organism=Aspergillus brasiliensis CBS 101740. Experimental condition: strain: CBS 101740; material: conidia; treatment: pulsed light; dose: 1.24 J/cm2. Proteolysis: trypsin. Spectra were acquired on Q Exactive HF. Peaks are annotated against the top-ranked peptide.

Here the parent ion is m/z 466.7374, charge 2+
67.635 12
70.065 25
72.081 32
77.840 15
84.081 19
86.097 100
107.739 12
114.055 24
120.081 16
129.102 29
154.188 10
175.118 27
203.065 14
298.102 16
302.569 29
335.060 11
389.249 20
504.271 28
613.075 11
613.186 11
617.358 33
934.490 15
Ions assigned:
86.097: imm(L/I)
114.055: b1
175.118: y1
203.065: internal SD
298.102: b3-H2O
389.249: y3
504.271: y4
617.358: y5
Top hit: [Acetyl]-ASDLDTIR [99%]
Mods: acetylation on the N-terminus
Chemical formula: C38H65N11O16
Theoretical neutral mass: 931.4611 Da
Matched intensity: 52%
Bonds covered: 5 of 7
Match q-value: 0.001
Protein's organism: Aspergillus brasiliensis